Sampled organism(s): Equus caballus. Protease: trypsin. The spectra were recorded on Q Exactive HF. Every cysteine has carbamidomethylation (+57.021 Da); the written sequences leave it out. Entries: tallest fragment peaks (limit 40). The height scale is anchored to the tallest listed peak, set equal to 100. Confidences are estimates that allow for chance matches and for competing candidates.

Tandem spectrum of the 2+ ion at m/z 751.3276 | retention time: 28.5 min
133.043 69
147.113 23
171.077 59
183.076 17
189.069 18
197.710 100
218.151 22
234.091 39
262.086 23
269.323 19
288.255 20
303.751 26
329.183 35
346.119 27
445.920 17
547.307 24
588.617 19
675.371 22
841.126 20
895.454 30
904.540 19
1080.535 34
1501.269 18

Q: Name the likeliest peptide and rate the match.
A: CTCGQGYQLSEAK
Reliability: 0.99

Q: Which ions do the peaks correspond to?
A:
  147.113 y1
  218.151 y2
  547.307 y5
  675.371 y6
  895.454 y8
  1080.535 y10
  262.086 b2
  329.183 y3-18
  133.043 a1
  234.091 a2
  346.119 internal-CGQ